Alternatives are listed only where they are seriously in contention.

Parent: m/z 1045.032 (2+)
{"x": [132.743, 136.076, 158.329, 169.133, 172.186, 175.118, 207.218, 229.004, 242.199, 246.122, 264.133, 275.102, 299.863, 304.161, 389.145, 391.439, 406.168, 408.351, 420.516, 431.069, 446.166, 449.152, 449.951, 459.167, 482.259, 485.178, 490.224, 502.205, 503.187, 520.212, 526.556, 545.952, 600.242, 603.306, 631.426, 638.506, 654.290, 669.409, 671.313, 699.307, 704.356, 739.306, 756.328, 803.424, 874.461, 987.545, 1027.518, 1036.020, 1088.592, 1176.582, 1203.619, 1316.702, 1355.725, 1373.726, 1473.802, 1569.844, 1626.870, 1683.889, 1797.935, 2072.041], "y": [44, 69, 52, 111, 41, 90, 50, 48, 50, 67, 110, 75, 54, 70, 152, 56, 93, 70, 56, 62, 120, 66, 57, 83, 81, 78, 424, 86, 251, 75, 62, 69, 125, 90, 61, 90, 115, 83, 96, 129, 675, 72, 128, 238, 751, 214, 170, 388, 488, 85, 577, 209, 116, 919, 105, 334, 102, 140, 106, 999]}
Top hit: QYNGGPVGLDTIAVTIGEER [99%]
Calculated mass: 2088.0487 Da
Source protein: Holliday junction branch migration complex subunit RuvB (ruvB, P66757)
Protein positions: 273-292
Species: Staphylococcus aureus
Neutral mass: 2088.049 Da
Order not fixed by the main ion series: Q1-Y2, P6-V7, G17-E18
Ions assigned: 175.118 y1; 304.161 y2; 490.224 y4; 603.306 y5; 704.356 y6; 803.424 y7; 874.461 y8; 987.545 y9; 1088.592 y10; 1203.619 y11; 1316.702 y12; 1373.726 y13; 1569.844 y15; 1626.870 y16; 1683.889 y17; 1797.935 y18; 406.168 b3; 520.212 b5; 1355.725 y13-H2O; 275.102 b2-NH3; 389.145 b3-NH3; 446.166 b4-NH3; 502.205 b5-H2O; 503.187 b5-NH3; 600.242 b6-NH3; 699.307 b7-NH3; 756.328 b8-NH3; 264.133 a2; 1036.020 precursor-H2O 2+; 482.259 internal-PVGLD; 136.076 Imm-Y

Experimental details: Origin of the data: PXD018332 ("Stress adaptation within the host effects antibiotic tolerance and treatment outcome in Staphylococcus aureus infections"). The origin of the sample is Staphylococcus aureus. Recorded for this sample: extract: insoluble protein fraction, trypsin digest. For digestion, trypsin was used. What were the spectra measured on? Q Exactive.